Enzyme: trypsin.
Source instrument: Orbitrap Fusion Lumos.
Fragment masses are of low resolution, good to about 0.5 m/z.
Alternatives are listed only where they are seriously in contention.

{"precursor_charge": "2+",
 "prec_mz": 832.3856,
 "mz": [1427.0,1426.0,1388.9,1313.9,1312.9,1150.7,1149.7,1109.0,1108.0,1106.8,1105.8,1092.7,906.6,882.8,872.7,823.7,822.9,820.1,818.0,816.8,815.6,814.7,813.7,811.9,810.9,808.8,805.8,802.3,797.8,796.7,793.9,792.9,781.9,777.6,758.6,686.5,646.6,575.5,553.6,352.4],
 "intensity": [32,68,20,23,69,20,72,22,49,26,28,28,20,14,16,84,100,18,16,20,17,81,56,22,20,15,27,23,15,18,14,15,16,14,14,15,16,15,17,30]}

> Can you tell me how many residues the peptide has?
The peptide has 14 residues.

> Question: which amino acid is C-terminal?
Lysine (K)

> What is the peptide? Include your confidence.
#1 THLYGWESDEAVEK | 0.99

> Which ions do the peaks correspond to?
parent-18^2	822.9
y10	1149.7
y11	1312.9
y12	1426.0
y12 13C	1427.0
b3	352.4
y9	1092.7
y11 13C	1313.9
y10 13C	1150.7
b12	1388.9
y8	906.6
y5	575.5
y7	777.6
b6	758.6

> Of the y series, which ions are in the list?
y5, y7, y8, y9, y10, y11 and y12.

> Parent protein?
cysteine desulfurase (SELMODRAFT_105841, D8S0K7), residues 44 to 57; the same sequence is also encoded elsewhere (other genes: 1).

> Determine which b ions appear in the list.
b3, b6 and b12.

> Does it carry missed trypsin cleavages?
None were missed.